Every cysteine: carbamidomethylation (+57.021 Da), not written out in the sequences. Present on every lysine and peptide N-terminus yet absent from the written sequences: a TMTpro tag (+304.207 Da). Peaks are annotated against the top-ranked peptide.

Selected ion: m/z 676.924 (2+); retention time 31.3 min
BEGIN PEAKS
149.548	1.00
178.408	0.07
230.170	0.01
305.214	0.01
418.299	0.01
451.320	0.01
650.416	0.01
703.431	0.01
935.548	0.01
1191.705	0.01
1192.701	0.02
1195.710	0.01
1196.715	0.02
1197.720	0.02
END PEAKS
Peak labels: y1 +K = 451.320; y4 +AAG = 650.416; y7 +GLD = 935.548; b1 +L = 418.299; b4 +GLD = 703.431; cleaved tag = 305.214
Possible sequences:
1. LGLDAAGK: more likely than not, 70%
Measured neutral mass: 1351.833 Da

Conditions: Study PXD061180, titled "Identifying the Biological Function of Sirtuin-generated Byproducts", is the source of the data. The sample originates from Homo sapiens. Experimental condition: strain: HCT116; material: cell lysate; extract: soluble fraction after 48-58 °C heat gradient; multiplexed treatments: water control, O-acetyl-ADP-ribose, ADP-ribose, nicotinamide, NAD, AMP (1 mM each). Digestion protease: trypsin. Setup: Orbitrap Fusion Lumos, HCD.